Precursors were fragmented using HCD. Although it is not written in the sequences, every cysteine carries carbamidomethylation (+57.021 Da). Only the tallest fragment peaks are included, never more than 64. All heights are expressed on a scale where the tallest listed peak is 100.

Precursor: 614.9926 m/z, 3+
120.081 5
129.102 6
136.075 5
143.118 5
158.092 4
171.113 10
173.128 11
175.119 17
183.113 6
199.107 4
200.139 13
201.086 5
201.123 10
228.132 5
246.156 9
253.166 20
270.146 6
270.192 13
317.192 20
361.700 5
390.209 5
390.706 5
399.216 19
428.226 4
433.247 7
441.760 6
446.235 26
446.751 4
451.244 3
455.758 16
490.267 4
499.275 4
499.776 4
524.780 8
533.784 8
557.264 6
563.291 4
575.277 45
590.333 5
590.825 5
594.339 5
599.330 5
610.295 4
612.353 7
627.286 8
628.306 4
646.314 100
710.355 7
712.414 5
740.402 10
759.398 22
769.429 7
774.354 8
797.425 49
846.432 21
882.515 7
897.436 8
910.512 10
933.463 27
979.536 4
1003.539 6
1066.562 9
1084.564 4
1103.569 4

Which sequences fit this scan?
LRPTGSQGLSSLAEEAAR [firm, 99%]

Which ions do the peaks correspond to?
mz,ion
175.119,y1 +R
246.156,y2 +A
317.192,y3 +A
446.235,y4 +E
575.277,y5 +E
646.314,y6 +A
759.398,y7 +L
846.432,y8 +S
933.463,y9 +S
1103.569,y11 +GL
270.192,b2 +LR
740.402,b7
797.425,b8 +G
399.216,b8++
910.512,b9 +L
455.758,b9++
499.275,b10++ +S
1084.564,b11 +S
599.330,b12++ +L
158.092,y1-NH3
428.226,y4-H2O
557.264,y5-H2O
628.306,y6-H2O
253.166,b2-NH3
594.339,b6-H2O
361.700,b7-H2O++
390.209,b8-H2O++
390.706,b8-NH3++
446.751,b9-H2O++
979.536,b10-H2O
490.267,b10-H2O++
1066.562,b11-H2O
533.784,b11-H2O++
769.429,a8
882.515,a9
143.118,int(GL-CO)
171.113,int(GL)
173.128,int(LS-CO)
183.113,int(LS-H2O)
199.107,int(PT)
201.086,int(AE)
201.123,int(LS)
499.776,b10++ iso1